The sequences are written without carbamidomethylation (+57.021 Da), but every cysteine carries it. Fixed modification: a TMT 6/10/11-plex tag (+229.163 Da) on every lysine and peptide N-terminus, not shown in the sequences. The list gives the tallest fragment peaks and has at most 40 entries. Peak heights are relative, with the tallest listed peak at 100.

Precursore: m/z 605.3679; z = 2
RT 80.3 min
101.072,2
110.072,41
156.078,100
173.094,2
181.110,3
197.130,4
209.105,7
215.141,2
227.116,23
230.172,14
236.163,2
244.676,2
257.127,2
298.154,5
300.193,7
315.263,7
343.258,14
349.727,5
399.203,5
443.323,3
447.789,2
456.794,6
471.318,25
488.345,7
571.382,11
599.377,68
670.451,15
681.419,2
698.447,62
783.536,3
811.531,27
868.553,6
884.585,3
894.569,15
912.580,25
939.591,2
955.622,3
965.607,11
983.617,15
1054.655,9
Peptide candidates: {"LQQVITAAH": "99%"}
PTMs: only the fixed ones | Elemental formula: C51[13C]4H93N14[15N]O15 | Precursor error: +10.9 ppm | Explained intensity: 93% | Bond coverage: 8 of 8 | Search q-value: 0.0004 | Protein's organism: Desulfitobacterium hafniense | Order taken from the database: none
Ions assigned:
156.078: y1
599.377: b3
698.447: b4
110.072: immonium H
811.531: b5
471.318: b2
912.580: b6
227.116: y2
983.617: b7
894.569: b6-H2O
670.451: a4
230.172: intact tag
343.258: b1
965.607: b7-H2O
571.382: a3
1054.655: b8
315.263: a1
209.105: y2-H2O
399.203: y4
298.154: y3
197.130: internal-IT-H2O
884.585: a6
955.622: a7
783.536: a5
443.323: a2
681.419: b4-NH3
173.094: internal-TA
257.127: internal-QQ
215.141: internal-IT
101.072: immonium Q

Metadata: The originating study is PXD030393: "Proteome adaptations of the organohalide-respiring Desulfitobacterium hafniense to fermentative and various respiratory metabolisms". The sample is from Desulfitobacterium hafniense DCB-2. Recorded for this sample: strain: DCB-2; material: cells; extract: OFF-Gel peptide fraction; fraction: 10. Proteins were subjected to digestion with trypsin. The mass spectrometer used was Orbitrap Fusion Lumos, with HCD as the fragmentation method.